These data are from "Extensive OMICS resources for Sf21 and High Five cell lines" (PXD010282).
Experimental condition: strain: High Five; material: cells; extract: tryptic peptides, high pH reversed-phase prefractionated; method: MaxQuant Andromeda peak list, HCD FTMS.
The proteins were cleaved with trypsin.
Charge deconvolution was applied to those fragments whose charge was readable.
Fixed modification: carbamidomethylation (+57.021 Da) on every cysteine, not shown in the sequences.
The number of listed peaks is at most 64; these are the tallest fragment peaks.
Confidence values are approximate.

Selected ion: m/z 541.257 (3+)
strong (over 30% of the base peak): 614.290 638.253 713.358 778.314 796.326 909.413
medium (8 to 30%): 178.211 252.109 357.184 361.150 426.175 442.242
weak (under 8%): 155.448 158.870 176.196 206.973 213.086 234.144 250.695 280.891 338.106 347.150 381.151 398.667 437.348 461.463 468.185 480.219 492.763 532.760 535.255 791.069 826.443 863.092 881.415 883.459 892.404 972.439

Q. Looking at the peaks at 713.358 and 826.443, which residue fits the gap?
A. Observed 113.085, residue mass 113.084, matched to leucine or isoleucine (L/I).

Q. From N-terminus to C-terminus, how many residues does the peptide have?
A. Its length is 16 residues.

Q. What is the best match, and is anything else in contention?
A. HNSSPDTGLVGDHASK
Estimated probability: 99%

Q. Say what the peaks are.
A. {"internal PD": 213.086, "y2": 234.144, "b2": 252.109, "y7(2+)": 357.184, "b7-H2O(2+)": 361.150, "internal GDHA": 381.151, "b8(2+)": 398.667, "b4": 426.175, "y4": 442.242, "y10(2+)": 492.763, "precursor-H2O(3+)": 535.255, "y6": 614.290, "b6": 638.253, "y7": 713.358, "b8-H2O": 778.314, "b8": 796.326, "y8": 826.443, "a9": 881.415, "y9": 883.459, "b9": 909.413}

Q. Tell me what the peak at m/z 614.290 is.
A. m/z 614.290 is due to y6, that is, the last 6 residues (GDHASK), charge 1+.